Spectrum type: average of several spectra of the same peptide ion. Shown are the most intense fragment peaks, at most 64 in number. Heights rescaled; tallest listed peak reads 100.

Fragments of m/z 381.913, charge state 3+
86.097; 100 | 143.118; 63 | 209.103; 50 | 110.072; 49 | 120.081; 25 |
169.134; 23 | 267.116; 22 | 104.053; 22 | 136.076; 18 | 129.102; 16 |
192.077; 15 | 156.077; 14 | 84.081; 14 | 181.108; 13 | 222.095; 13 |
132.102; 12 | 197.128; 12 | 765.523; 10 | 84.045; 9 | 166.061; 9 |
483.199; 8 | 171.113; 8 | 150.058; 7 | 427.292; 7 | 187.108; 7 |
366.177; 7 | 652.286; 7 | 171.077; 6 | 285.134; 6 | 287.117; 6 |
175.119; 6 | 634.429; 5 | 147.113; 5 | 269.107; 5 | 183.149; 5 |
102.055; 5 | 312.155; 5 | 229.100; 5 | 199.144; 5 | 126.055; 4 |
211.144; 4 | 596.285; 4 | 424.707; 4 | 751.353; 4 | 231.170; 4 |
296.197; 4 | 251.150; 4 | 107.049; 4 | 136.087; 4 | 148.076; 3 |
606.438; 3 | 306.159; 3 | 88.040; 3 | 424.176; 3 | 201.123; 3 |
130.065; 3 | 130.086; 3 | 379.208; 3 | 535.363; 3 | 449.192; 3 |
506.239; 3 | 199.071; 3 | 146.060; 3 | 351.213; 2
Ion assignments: y1 +L 132.102 | y2 +V 231.170 | y4 +PV 427.292 | y7 +PLK 765.523 | b2 +GL 171.113 | b4 +AH 379.208 | a2 143.118 | a4 351.213 | internal PVV 296.197 | internal AHP 306.159 | internal PLKPV 535.363 | internal PLKPVV 634.429 | K-NH3 immonium 84.081 | L/I immonium 86.097 | H immonium 110.072
ID: GLAHPLKPVVL (prob. 0.99)
Modifications: none; Elemental formula: C55H94N14O12; Explained intensity: 41%; Cleavages seen: 5 of 10; Protein: RNA-binding protein YhbY (yhbY, P0AGK4)

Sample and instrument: The sample is from Escherichia coli. Fragmented using HCD.